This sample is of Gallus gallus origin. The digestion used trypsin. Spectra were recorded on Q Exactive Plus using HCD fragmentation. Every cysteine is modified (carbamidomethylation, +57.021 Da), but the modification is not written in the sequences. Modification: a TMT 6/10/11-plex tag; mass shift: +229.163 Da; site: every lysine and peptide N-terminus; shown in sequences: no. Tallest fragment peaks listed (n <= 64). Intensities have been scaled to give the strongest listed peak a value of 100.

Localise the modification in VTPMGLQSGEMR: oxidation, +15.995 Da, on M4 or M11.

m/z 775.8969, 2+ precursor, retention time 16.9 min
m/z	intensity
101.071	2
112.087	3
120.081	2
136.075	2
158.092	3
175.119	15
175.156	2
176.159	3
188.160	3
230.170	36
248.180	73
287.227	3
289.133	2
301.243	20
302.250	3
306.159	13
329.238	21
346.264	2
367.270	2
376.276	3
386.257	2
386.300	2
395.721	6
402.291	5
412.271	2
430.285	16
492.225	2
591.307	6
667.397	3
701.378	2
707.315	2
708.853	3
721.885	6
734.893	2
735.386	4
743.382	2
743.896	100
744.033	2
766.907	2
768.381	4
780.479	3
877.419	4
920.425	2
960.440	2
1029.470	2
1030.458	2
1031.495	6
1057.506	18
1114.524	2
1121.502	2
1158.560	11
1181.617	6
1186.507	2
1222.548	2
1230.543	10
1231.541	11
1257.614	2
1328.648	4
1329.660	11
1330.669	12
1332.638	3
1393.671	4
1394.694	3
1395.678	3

The modification is on M4: VTPM[Oxidation]GLQSGEMR. y2 at 306.159, y6 at 707.315 and y8 at 877.419 can be matched with the modification on M4, but not with it on M11.

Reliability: 0.99
Peak identities: 743.90 p-CH4SO^2 | 230.17 intact tag | 329.24 b1 | 301.24 a1 | 1057.51 y10-CH4SO | 430.29 b2 | 175.12 y1 | 306.16 y2 | 1158.56 y11-CH4SO | 402.29 a2 | 877.42 y8 | 158.09 y1-NH3 | 667.40 b5-CH4SO | 780.48 b6-CH4SO | 112.09 imm R-NH3 | 289.13 y2-NH3 | 707.32 y6 | 492.23 y4 | 1121.50 y10 | 101.07 imm Q | 1222.55 y11 | 412.27 b2-H2O